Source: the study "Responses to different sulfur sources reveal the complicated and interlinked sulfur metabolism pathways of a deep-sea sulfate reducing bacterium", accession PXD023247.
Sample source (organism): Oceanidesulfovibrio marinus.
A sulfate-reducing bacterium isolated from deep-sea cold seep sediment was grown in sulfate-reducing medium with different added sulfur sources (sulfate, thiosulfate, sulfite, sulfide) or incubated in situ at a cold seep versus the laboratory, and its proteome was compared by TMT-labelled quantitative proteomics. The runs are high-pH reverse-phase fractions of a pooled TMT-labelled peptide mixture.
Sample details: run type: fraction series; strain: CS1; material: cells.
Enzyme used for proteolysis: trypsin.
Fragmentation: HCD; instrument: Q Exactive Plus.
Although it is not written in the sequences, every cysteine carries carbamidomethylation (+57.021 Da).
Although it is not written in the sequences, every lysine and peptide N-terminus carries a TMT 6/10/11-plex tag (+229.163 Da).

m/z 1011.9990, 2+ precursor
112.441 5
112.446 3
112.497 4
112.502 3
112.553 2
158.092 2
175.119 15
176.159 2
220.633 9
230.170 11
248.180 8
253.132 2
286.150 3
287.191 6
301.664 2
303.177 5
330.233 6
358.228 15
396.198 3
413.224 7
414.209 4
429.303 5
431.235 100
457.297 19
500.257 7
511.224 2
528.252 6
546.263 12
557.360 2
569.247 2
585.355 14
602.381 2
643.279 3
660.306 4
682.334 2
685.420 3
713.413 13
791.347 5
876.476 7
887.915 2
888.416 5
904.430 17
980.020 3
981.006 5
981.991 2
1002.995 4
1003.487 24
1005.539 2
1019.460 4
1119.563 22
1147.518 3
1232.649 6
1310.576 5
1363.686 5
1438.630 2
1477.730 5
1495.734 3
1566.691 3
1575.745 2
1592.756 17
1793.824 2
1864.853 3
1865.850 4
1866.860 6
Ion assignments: 158.09 = y1-NH3; 175.12 = y1; 230.17 = tag ion; 286.15 = y2-NH3; 287.19 = b1; 303.18 = y2; 330.23 = a2; 358.23 = b2; 413.22 = y3-H2O; 414.21 = y3-NH3; 429.30 = a3; 431.24 = y3; 457.30 = b3; 528.25 = y4-H2O; 546.26 = y4; 557.36 = a4; 585.36 = b4; 643.28 = y5-NH3; 660.31 = y5; 685.42 = a5; 713.41 = b5; 791.35 = y6; 876.48 = b6; 904.43 = y7; 1003.00 = prec-H2O^2+; 1003.49 = prec-NH3^2+; 1019.46 = y8; 1119.56 = b8; 1147.52 = y9; 1232.65 = b9; 1310.58 = y10; 1363.69 = b10; 1438.63 = y11; 1477.73 = b11; 1566.69 = y12; 1592.76 = b12
Peptide candidates:
1) GAVQQYQDIMNN(+0.98)QQR: 0.99
PTMs: deamidation on N12
Monoisotopic mass: 2021.9792 Da
Precursor error: +2.1 ppm
Intensity explained: 80%
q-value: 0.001
Observed mass: 2021.983 Da